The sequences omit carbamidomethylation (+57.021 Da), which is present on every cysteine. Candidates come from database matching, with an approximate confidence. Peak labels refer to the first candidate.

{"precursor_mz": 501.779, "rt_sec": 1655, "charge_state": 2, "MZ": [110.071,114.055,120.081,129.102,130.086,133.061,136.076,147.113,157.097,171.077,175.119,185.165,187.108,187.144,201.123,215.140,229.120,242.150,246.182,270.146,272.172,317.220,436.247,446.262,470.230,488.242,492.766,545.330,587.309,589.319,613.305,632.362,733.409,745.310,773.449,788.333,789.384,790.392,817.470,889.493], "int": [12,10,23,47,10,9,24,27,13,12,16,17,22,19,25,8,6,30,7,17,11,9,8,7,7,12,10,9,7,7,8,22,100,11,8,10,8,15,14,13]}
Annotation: 147.11 is y1 +K, 246.18 is y2 +V, 317.22 is y3 +A, 446.26 is y4 +E, 545.33 is y5 +V, 632.36 is y6 +S, 733.41 is y7 +T, 889.49 is y9 +GV, 114.06 is b1 +(ac)-A, 171.08 is b2 +G, 270.15 is b3 +V, 129.10 is y1-H2O, 130.09 is y1-NH3, 436.25 is y9-H2O^2+, 242.15 is a3, 492.77 is precursor-H2O^2+, 157.10 is internal-GV, 187.11 is internal-SV, 201.12 is internal-VT, 229.12 is internal-VE
Suggested sequence: (ac)-AGVTSVEAVK [very high]
Chemical formula: C43H75N11O16; Calculated mass: 1001.5393 Da; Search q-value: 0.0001

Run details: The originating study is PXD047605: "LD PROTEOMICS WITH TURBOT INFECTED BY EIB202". The specimen is from Scophthalmus maximus. The digest was prepared with trypsin. The instrument was Q Exactive HF, and the fragmentation method was HCD.